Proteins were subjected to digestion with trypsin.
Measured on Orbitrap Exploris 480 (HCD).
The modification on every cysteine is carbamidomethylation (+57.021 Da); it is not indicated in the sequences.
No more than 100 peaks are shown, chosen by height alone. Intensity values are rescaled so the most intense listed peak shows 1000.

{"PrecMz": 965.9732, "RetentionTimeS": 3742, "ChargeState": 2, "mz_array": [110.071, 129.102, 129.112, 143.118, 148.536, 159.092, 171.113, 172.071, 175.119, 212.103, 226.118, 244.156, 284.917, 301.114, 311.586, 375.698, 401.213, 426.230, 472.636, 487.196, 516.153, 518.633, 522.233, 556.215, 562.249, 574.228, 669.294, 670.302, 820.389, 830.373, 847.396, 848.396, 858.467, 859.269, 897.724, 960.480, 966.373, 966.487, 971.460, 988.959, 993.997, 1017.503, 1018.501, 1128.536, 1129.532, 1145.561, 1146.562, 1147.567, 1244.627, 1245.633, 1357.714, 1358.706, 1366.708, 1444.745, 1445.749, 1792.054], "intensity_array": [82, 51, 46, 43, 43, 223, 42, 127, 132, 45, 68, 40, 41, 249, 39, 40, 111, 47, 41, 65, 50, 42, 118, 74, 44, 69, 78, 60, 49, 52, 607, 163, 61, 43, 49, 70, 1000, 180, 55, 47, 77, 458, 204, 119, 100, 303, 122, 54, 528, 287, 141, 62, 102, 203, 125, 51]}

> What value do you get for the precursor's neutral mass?
Taking the proton mass 1.00728 off the m/z and then multiplying by 2 gives 1929.932 Da.

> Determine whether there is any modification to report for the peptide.
Negative.

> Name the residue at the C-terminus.
R (arginine).

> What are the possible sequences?
NGEWSIVQGLPIDEMSR - 99%

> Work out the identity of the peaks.
175.119 -> y1, 522.233 -> y4, 847.396 -> y7, 960.480 -> y8, 1017.503 -> y9, 1145.561 -> y10, 1244.627 -> y11, 1357.714 -> y12, 1444.745 -> y13, 172.071 -> b2, 301.114 -> b3, 487.196 -> b4, 574.228 -> b5, 971.460 -> b9, 830.373 -> y7-NH3, 1128.536 -> y10-NH3, 556.215 -> b5-H2O, 669.294 -> b6-H2O, 143.118 -> internal-GL-CO, 171.113 -> internal-GL, 129.112 -> imm(R), 159.092 -> imm(W), 670.302 -> b6-H2O isotope, 848.396 -> y7 isotope, 1018.501 -> y9 isotope, 1129.532 -> y10-NH3 isotope, 1146.562 -> y10 isotope, 1147.567 -> y10 2nd isotope, 1245.633 -> y11 isotope, 1358.706 -> y12 isotope, 1445.749 -> y13 isotope

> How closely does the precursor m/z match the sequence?
Theory gives m/z 965.9700; the error is then +3.3 ppm.